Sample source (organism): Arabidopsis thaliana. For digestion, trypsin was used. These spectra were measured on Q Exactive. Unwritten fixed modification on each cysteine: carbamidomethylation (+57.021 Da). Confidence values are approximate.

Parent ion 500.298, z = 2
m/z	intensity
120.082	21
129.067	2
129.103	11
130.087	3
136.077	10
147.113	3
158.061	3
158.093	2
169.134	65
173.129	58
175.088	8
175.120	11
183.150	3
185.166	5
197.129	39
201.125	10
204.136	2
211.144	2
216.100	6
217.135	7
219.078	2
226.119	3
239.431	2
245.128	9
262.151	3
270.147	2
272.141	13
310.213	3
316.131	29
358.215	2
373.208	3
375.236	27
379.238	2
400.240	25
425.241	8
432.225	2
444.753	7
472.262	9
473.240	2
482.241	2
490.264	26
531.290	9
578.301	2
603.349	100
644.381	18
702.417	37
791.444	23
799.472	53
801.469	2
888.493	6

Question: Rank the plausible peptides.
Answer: {"SLPVIDISR": "almost certain"}

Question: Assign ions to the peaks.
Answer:
175.12 → y1
262.15 → y2
375.24 → y3
490.26 → y4
603.35 → y5
702.42 → y6
799.47 → y7
400.24 → y7++
201.13 → b2
158.09 → y1-NH3
245.13 → y2-NH3
473.24 → y4-NH3
379.24 → b4-H2O
173.13 → a2
169.13 → internal-PV-CO
183.15 → internal-LP-CO
197.13 → internal-PV
211.14 → internal-LP
310.21 → internal-LPV
425.24 → internal-PVID

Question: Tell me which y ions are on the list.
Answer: y1, y2, y3, y4, y5, y6 and y7.

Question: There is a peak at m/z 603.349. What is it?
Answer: For m/z 603.349, the assignment is y5: the last 5 residues (IDISR), charge 1+.

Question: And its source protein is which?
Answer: Homoarginine-6-hydroxylase 2-ODD-C23.1 (2ODDC23.1, Q84MB6), residues 7 to 15 (other genes whose proteins hold it: 2).